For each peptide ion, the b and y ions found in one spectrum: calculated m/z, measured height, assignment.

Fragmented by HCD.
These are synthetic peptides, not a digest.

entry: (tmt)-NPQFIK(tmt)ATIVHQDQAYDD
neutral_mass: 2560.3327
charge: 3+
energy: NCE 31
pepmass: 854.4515
mz_values: [249.07, 344.21, 412.14, 569.32, 593.87, 611.23, 629.39, 679.91, 716.39, 736.46, 785.99, 829.48, 918.55, 976.06, 991.38, 1040.09, 1075.61, 1109.57]
intensity_values: [7, 34, 5, 6, 10, 5, 13, 37, 5, 66, 100, 3, 13, 16, 13, 6, 7, 5]
assignment: ["y2", "b1", "y3", "b3", "b6(2+)", "y5", "b7(2+)", "b8(2+)", "b4", "b9(2+)", "b10(2+)", "b5", "b12(2+)", "b13(2+)", "y8", "b14(2+)", "b15(2+)", "y17(2+)"]

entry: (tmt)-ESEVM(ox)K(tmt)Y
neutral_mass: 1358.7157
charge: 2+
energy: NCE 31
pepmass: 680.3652
mz_values: [182.08, 359.21, 446.24, 539.34, 575.29, 589.83, 674.36, 686.37, 785.44, 821.39, 914.49, 1001.52]
intensity_values: [4, 87, 29, 38, 100, 48, 89, 24, 23, 14, 14, 47]
assignment: ["y1", "b1", "b2", "y2", "b3", "b6(2+)", "b4", "y3", "y4", "b5", "y5", "y6"]

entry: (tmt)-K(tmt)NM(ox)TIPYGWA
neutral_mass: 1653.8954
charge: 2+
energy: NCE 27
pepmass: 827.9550
mz_values: [276.13, 333.16, 496.22, 531.82, 580.35, 587.43, 593.27, 661.88, 690.39, 701.47, 706.36, 783.43, 848.51, 949.55, 1062.64, 1379.78]
intensity_values: [7, 6, 3, 100, 6, 6, 83, 40, 46, 2, 3, 38, 2, 10, 55, 3]
assignment: ["y2", "y3", "y4", "b5(2+)", "b6(2+)", "b1", "y5", "b7(2+)", "b8(2+)", "b2", "y6", "b9(2+)", "b3", "b4", "b5", "b8"]

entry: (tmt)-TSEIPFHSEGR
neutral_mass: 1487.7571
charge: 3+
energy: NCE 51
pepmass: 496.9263
mz_values: [175.12, 232.14, 293.14, 331.22, 361.18, 418.25, 448.22, 547.29, 585.27, 660.38, 732.34, 829.40]
intensity_values: [24, 32, 4, 33, 6, 53, 29, 100, 10, 10, 5, 4]
assignment: ["y1", "y2", "y5(2+)", "b1", "y3", "b2", "y4", "b3", "y5", "b4", "y6", "y7"]

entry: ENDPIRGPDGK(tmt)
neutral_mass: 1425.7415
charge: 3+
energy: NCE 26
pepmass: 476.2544
mz_values: [244.09, 323.19, 351.70, 359.12, 376.28, 429.75, 433.30, 486.30, 534.82, 548.32, 592.34, 645.38, 649.36, 702.40]
intensity_values: [3, 5, 8, 2, 5, 37, 17, 24, 100, 10, 38, 2, 8, 6]
assignment: ["b2", "y4(2+)", "y5(2+)", "b3", "y1", "y6(2+)", "y2", "y7(2+)", "y8(2+)", "y3", "y9(2+)", "y4", "y10(2+)", "y5"]

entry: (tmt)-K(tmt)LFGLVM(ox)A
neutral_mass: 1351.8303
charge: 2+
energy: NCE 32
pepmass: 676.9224
mz_values: [237.09, 336.16, 452.80, 509.35, 558.88, 587.43, 632.40, 700.51, 847.58, 904.60, 1017.69, 1116.75]
intensity_values: [22, 7, 10, 53, 100, 7, 39, 3, 3, 4, 11, 9]
assignment: ["y2", "y3", "b4(2+)", "b5(2+)", "b6(2+)", "b1", "b7(2+)", "b2", "b3", "b4", "b5", "b6"]

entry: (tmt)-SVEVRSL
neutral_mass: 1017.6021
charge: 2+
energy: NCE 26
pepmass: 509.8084
mz_values: [132.10, 219.13, 317.20, 375.24, 400.75, 416.27, 444.26, 474.30, 545.31, 603.35, 644.38, 702.41]
intensity_values: [5, 13, 6, 8, 45, 7, 17, 92, 100, 10, 13, 9]
assignment: ["y1", "y2", "b1", "y3", "b5(2+)", "b2", "b6(2+)", "y4", "b3", "y5", "b4", "y6"]

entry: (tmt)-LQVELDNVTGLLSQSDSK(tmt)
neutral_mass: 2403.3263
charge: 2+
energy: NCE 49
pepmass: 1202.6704
mz_values: [343.25, 376.28, 463.31, 471.31, 570.38, 578.33, 665.37, 699.42, 793.43, 812.51, 880.46, 927.53, 993.54, 1041.58, 1140.65]
intensity_values: [86, 12, 34, 100, 26, 4, 5, 33, 2, 5, 2, 22, 1, 10, 2]
assignment: ["b1", "y1", "y2", "b2", "b3", "y3", "y4", "b4", "y5", "b5", "y6", "b6", "y7", "b7", "b8"]

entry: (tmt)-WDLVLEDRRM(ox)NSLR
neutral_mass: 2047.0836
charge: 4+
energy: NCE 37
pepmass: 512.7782
mz_values: [175.12, 288.20, 316.84, 355.19, 375.24, 396.71, 416.25, 471.60, 474.76, 489.28, 506.61, 531.28, 532.27, 625.33, 628.85, 636.31, 644.36, 653.34, 706.90, 743.43, 856.51, 985.56, 1100.58]
intensity_values: [20, 3, 17, 6, 3, 1, 6, 5, 3, 10, 3, 100, 28, 3, 2, 2, 68, 2, 2, 27, 6, 5, 14]
assignment: ["y1", "y2", "y7(3+)", "y8(3+)", "y3", "y6(2+)", "b1", "b9(3+)", "y7(2+)", "y4", "y12(3+)", "b2", "y8(2+)", "b13(3+)", "b8(2+)", "y5", "b3", "y10(2+)", "b9(2+)", "b4", "b5", "b6", "b7"]